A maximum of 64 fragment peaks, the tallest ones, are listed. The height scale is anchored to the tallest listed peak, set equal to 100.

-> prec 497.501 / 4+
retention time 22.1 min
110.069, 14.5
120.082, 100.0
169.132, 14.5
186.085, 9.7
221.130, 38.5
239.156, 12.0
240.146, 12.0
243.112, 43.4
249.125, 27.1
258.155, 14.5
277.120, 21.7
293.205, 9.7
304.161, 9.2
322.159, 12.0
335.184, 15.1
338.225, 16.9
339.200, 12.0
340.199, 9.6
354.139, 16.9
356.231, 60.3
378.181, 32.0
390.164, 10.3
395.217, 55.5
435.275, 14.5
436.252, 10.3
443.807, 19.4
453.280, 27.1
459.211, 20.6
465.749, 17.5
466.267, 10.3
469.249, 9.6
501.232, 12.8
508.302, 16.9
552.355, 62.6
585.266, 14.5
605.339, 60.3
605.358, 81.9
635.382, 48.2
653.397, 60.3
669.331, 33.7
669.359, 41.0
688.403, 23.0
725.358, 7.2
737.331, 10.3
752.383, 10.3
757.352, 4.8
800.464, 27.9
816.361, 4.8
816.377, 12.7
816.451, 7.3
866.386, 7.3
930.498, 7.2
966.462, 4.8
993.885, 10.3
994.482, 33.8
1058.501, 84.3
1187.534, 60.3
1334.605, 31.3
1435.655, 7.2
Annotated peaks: H immonium at 110.069, F immonium at 120.082, internal-TF-CO at 221.130, internal-GGQ at 243.112, internal-TF at 249.125, y2-CH4SO+ at 258.155, internal-FE at 277.120, y2+ at 322.159, y5++ at 335.184, b3-H2O+ at 338.225, b3-NH3+ at 339.200, b3+ at 356.231, y3-CH4SO+ at 395.217, b4-H2O+ at 435.275, b4-NH3+ at 436.252, b4+ at 453.280, y3+ at 459.211, y8++ at 501.232, y4-CH4SO+ at 508.302, b5+ at 552.355, y10-H2O++ at 585.266, y5-CH4SO+ at 605.358, b6-H2O+ at 635.382, b6+ at 653.397, y5+ at 669.359, b7+ at 800.464, y6+ at 816.377, y9+ at 1058.501, y10+ at 1187.534, y11+ at 1334.605, y12+ at 1435.655
Best candidate: KQVPVTFEGGQM[Oxidation]PIHM[Oxidation]R
Conf.: 0.99
Elemental formula: C86H139N25O25S2 | Calculated monoisotopic mass: 1985.9815 Da | Share of listed intensity explained: 72% | Bonds covered: 11 of 16 | Taxon: Mycobacterium tuberculosis | Observed mass: 1985.975 Da

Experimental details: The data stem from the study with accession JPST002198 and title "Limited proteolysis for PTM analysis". The enzyme used for digestion was trypsin. For these measurements the instrument was TripleTOF 5600.